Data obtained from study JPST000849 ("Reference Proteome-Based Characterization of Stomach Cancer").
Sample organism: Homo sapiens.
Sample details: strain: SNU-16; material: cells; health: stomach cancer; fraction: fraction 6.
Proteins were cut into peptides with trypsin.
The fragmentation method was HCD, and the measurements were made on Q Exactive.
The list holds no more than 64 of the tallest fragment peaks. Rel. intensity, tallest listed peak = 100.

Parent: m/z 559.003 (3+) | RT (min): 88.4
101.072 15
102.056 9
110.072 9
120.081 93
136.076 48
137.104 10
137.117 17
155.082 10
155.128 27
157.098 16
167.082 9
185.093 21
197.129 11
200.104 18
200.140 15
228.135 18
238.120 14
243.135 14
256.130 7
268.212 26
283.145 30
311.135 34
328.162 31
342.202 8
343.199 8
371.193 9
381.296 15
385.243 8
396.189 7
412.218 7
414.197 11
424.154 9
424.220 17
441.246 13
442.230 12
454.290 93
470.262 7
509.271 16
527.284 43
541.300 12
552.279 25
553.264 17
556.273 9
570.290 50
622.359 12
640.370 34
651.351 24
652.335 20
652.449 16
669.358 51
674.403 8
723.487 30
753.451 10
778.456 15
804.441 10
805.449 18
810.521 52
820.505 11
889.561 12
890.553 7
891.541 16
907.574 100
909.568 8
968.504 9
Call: QAQIEVVPSASALIIK(+8)
Conf.: near certain
Formula: C69[13C]6H131N17[15N]2O23
Theoretical neutral mass: 1673.9807 Da
Share of listed intensity explained: 67%
Bonds covered: 12 of 15
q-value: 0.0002
Protein: Large ribosomal subunit protein uL11 (RPL12, P30050)
Protein positions: 68-83
Organism: Homo sapiens
Order taken from the database: Q1-A2, S11-L13
What each peak is: a1 at 101.072; E immonium at 102.056; y1-H2O at 137.117; y1 at 155.128; PS-CO internal at 157.098; PS-H2O internal at 167.082; PS internal at 185.093; VP internal at 197.129; b2 at 200.104; PSA-H2O internal at 238.120; IE internal at 243.135; PSA internal at 256.130; y2 at 268.212; b3-NH3 at 311.135; b3 at 328.162; IEV internal at 342.202; ASAL internal at 343.199; QIE internal at 371.193; y3 at 381.296; SALI internal at 385.243; PSASA internal at 414.197; b4-NH3 at 424.220; b4 at 441.246; AQIE internal at 442.230; y9++ at 454.290; QIEV internal at 470.262; PSASAL internal at 527.284; b5-H2O at 552.279; b5-NH3 at 553.264; b5 at 570.290; b6-H2O at 651.351; b6-NH3 at 652.335; y6 at 652.449; b6 at 669.358; y7 at 723.487; y8 at 810.521; y9-H2O at 889.561; y9-NH3 at 890.553; y9 at 907.574